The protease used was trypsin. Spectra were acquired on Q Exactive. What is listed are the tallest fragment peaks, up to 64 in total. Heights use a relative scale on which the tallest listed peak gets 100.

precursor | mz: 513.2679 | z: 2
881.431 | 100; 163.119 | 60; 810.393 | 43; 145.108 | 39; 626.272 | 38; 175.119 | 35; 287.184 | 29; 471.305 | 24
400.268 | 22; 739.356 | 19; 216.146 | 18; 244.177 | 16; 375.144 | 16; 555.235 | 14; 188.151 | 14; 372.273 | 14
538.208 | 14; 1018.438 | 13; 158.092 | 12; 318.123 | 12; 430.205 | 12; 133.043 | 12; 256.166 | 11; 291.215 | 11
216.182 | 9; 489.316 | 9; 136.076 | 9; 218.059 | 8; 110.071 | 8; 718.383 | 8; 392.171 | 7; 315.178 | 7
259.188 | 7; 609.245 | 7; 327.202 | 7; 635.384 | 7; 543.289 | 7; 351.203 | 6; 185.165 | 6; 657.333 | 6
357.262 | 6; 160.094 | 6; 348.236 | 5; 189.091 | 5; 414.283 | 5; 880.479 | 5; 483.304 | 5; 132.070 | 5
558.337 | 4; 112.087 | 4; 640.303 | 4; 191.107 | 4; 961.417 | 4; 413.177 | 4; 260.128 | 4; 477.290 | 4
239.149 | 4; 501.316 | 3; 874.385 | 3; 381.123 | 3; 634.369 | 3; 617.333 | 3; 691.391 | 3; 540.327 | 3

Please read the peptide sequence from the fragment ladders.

The precursor ion at m/z 513.2679 carries charge 2+, so its neutral mass is 1024.521 Da.

The y series is read from the C-terminus and starts from water plus a proton (19.018):
y1 175.119: +156.101 = R
y3 392.171: +217.052 = tentatively C(+57.02) + G, order unknown
y4 555.235: +163.064 = Y
y5 626.272: +71.037 = A
y6 739.356: +113.084 = L/I
y7 810.393: +71.037 = A
Difference between MH+ and the last y ion: 215.14 = A with the terminal +144.10

b-ion series, N-terminus onward, starting at 1.007 (a proton):
b1 216.146: +215.139 = A with the terminal +144.10
b2 287.184: +71.038 = A
b3 400.268: +113.084 = L/I
b4 471.305: +71.037 = A
b5 634.369: +163.064 = Y
b6 691.391: +57.022 = G
Gap from the last b ion to MH+ - H2O: 316.13 = tentatively C(+57.02) + R, order unknown

Given the precursor mass, the b ion at 691.391 and the y ion at 175.119 break bonds that are 160.03 apart: C(+57.02)

For the matched peptide, [iTRAQ4plex]-AAIAYGC[Carbamidomethyl]R, the calculated mass is 1024.525 Da. Note that the steps do not separate L from I.

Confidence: 99%
Ion assignments: 810.393: y7, 145.108: intact tag, 626.272: y5, 175.119: y1, 287.184: b2, 471.305: b4, 400.268: b3, 739.356: y6, 216.146: b1, 375.144: y3-NH3, 555.235: y4, 188.151: a1, 372.273: a3, 538.208: y4-NH3, 158.092: y1-NH3, 318.123: y2-NH3, 133.043: immonium C(cam), 256.166: int(AIA), 136.076: immonium Y, 218.059: int(GC[Carbamidomethyl]), 392.171: y3, 259.188: a2, 609.245: y5-NH3, 112.087: immonium R-NH3, 381.123: int(YGC[Carbamidomethyl]), 634.369: b5, 691.391: b6